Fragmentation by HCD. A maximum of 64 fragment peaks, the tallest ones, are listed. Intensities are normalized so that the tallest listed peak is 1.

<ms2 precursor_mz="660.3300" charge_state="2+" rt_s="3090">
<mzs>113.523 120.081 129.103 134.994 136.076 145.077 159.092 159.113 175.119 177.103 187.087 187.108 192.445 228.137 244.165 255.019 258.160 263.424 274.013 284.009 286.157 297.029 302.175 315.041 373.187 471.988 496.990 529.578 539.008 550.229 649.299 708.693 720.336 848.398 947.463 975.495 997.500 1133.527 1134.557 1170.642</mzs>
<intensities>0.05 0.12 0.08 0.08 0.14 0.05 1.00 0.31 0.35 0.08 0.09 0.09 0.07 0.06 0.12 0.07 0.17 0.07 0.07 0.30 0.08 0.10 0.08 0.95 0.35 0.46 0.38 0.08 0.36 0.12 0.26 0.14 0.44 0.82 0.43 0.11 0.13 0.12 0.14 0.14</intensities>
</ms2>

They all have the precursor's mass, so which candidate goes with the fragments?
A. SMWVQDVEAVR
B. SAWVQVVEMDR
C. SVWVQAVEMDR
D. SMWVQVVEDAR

The answer is C.

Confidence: fairly confident, 90%
Ions assigned:
175.119	y1
550.229	y4
649.299	y5
720.336	y6
848.398	y7
947.463	y8
187.108	b2
373.187	b3
159.113	a2
228.137	internal VQ
258.160	internal VW-CO
286.157	internal VW
159.092	immonium W